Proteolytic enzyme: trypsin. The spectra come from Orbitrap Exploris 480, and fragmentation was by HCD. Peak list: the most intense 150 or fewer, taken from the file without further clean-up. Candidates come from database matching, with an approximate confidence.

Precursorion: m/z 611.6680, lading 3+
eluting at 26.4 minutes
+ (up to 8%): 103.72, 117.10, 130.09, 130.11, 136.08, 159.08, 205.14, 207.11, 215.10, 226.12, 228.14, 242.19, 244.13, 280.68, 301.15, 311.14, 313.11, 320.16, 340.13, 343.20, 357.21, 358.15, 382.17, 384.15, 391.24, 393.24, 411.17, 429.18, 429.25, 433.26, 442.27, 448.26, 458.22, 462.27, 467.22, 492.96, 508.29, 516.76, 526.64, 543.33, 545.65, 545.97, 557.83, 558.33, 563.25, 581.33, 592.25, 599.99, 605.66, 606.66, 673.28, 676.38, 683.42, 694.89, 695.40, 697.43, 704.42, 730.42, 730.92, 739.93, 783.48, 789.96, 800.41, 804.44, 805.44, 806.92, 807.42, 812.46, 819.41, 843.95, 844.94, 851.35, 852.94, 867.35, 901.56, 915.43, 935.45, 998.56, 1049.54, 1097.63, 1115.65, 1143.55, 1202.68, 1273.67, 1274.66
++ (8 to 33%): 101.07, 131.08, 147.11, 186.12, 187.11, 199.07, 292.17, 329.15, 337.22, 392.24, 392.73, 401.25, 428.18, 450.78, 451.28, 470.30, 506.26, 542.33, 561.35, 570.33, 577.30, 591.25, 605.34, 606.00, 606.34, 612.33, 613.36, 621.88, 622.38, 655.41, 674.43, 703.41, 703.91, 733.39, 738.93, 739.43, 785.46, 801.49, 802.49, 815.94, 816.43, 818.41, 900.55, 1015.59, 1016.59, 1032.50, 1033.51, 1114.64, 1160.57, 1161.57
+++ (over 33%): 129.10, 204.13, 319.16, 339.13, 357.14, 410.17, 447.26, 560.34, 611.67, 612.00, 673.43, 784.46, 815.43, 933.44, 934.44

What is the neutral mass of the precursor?
Using (m/z − 1.00728) × 3, the mass is 1831.982 Da.

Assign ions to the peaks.
147.11 y1; 204.13 y2; 319.16 y3; 447.26 y4; 560.34 y5; 280.68 y5++; 673.43 y6; 337.22 y6++; 801.49 y7; 401.25 y7++; 900.55 y8; 450.78 y8++; 1015.59 y9; 508.29 y9++; 1114.64 y10; 557.83 y10++; 621.88 y11++; 703.41 y12++; 738.93 y13++; 526.64 y14+++; 199.07 b2; 357.14 b4; 428.18 b5; 591.25 b6; 818.41 b8; 933.44 b9; 467.22 b9++; 1032.50 b10; 516.76 b10++; 1160.57 b11; 815.43 b15++; 843.95 b16++; 129.10 y1-H2O; 130.09 y1-NH3; 186.12 y2-H2O; 187.11 y2-NH3; 301.15 y3-H2O; 429.25 y4-H2O; 542.33 y5-H2O; 655.41 y6-H2O; 783.48 y7-H2O; 784.46 y7-NH3; 392.24 y7-H2O++; 392.73 y7-NH3++; 442.27 y8-NH3++; 998.56 y9-NH3; 1097.63 y10-NH3; 613.36 y11-NH3++; 694.89 y12-NH3++; 730.42 y13-NH3++; 339.13 b4-H2O; 410.17 b5-H2O; 800.41 b8-H2O; 915.43 b9-H2O; 458.22 b9-H2O++; 806.92 b15-NH3++; 329.15 a4; 563.25 a6; 605.66 precursor-H2O+++; 606.00 precursor-NH3+++; 611.67 precursor+++; 131.08 internal GT-CO; 159.08 internal GT; 215.10 internal VD; 228.14 internal VQ; 242.19 internal LK; 244.13 internal KD; 292.17 internal YK; 343.20 internal KVD; 357.21 internal LKD; 391.24 internal YKV; 462.27 internal AYKV; 470.30 internal LLKD; 506.26 internal YKVD; 101.07 imm Q; 136.08 imm Y; 130.11 y1-H2O isotope; 205.14 y2 isotope; 320.16 y3 isotope; 340.13 b4-H2O isotope; 358.15 b4 isotope; 393.24 y7-NH3++ isotope; 411.17 b5-H2O isotope; 429.18 b5 isotope; 448.26 y4 isotope; 451.28 y8++ isotope; 543.33 y5-H2O isotope; 558.33 y10++ isotope; 561.35 y5 isotope; 592.25 b6 isotope; 612.00 precursor+++ isotope; 612.33 precursor+++ 2nd isotope; 622.38 y11++ isotope; 674.43 y6 isotope; 695.40 y12-NH3++ isotope; 703.91 y12++ isotope; 704.42 y12++ 2nd isotope; 730.92 y13-NH3++ isotope; 739.43 y13++ isotope; 739.93 y13++ 2nd isotope; 785.46 y7-NH3 isotope; 802.49 y7 isotope; 807.42 b15-NH3++ isotope; 815.94 b15++ isotope; 816.43 b15++ 2nd isotope; 819.41 b8 isotope; 901.56 y8 isotope; 934.44 b9 isotope; 935.45 b9 2nd isotope; 1016.59 y9 isotope; 1033.51 b10 isotope; 1115.65 y10 isotope; 1161.57 b11 isotope

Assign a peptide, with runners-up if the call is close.
#1 (pyro)-QSGTAYKVDVQLLKDGK (confidence 99%)